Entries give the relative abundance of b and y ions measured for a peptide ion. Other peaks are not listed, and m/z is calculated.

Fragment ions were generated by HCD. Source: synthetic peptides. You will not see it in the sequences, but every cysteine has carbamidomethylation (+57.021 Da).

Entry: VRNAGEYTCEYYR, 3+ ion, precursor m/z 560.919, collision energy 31
175.1190 14 "y1"
221.1321 1 "b4^2+"
249.6428 1 "b5^2+"
251.1264 1 "y3^2+"
256.1768 2 "b2"
314.1641 5 "b6^2+"
338.1823 16 "y2"
370.2197 3 "b3"
395.6631 11 "y5^2+"
441.2568 6 "b4"
446.2196 11 "b8^2+"
498.2783 18 "b5"
501.2456 40 "y3"
526.2349 1 "b9^2+"
527.7186 1 "y7^2+"
627.3209 100 "b6"
630.2882 54 "y4"
790.3188 75 "y5"
891.3665 37 "y6"
1051.4625 1 "b9"
1054.4298 7 "y7"
1180.5051 2 "b10"
1183.4724 1 "y8"

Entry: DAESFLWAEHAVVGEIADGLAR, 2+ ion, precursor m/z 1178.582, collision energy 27
175.1190 19 "y1"
416.2616 100 "y4"
663.2985 42 "b6"
847.4365 40 "y16^2+"
849.3777 26 "b7"
901.4738 60 "y9"
1000.5422 46 "y10"
1021.0287 19 "y19^2+"
1099.6106 48 "y11"
1121.0686 29 "y21^2+"
1186.5164 26 "b10"
1307.7067 49 "y13"
1356.6219 37 "b12"
1436.7493 47 "y14"
1507.7864 44 "y15"
1693.8656 24 "y16"

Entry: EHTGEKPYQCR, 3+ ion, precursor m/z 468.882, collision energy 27
175.1190 3 "y1"
267.1088 39 "b2"
335.1496 4 "y2"
362.1658 35 "y5^2+"
368.1565 3 "b3"
463.2082 100 "y3"
490.7346 3 "y7^2+"
519.2453 22 "y8^2+"
554.2205 4 "b5"
569.7691 84 "y9^2+"
626.2715 18 "y4"
723.3243 58 "y5"
851.4193 3 "y6"

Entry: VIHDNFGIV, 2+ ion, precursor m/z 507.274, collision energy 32
118.0863 48 "y1"
213.1598 1 "b2"
231.1703 7 "y2"
288.1918 1 "y3"
290.1479 1 "b5^2+"
350.2187 11 "b3"
363.6821 1 "b6^2+"
392.1928 3 "b7^2+"
465.2456 9 "b4"
579.2885 16 "b5"
726.3569 12 "b6"
783.3784 100 "b7"
801.3890 1 "y7"
896.4625 16 "b8"

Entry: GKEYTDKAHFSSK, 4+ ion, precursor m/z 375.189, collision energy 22
147.1128 14 "y1"
186.1237 33 "b2"
226.1186 14 "y6^3+"
234.1448 14 "y2"
234.6263 61 "y4^2+"
268.8169 15 "y7^3+"
290.1423 9 "b5^2+"
303.1557 6 "y5^2+"
307.1592 15 "y8^3+"
315.1663 16 "b3"
321.1768 61 "y3"
338.6743 11 "y6^2+"
340.8418 25 "y9^3+"
344.1699 44 "b9^3+"
393.1927 13 "b10^3+"
395.1963 25 "y10^3+"
402.7218 26 "y7^2+"
422.2034 11 "b11^3+"
438.2104 60 "y11^3+"
451.2141 28 "b12^3+"
460.2352 70 "y8^2+"
468.2453 48 "y4"
478.2296 14 "b4"
480.9088 8 "y12^3+"
510.7591 66 "y9^2+"
515.7513 100 "b9^2+"
676.3413 10 "y6"
694.3043 10 "b6"

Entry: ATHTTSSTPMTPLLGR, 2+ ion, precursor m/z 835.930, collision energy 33
175.1190 21 "y1"
232.1404 13 "y2"
310.1510 47 "b3"
345.2245 4 "y3"
411.1987 31 "b4"
512.2463 12 "b5"
555.3613 28 "y5"
599.2784 8 "b6"
656.4090 7 "y6"
749.8878 30 "y14^2+"
800.4116 6 "y15^2+"
884.5023 100 "y8"
985.5499 29 "y9"
1072.5819 39 "y10"
1159.6140 62 "y11"
1260.6616 76 "y12"
1326.6359 2 "b13"
1361.7094 64 "y13"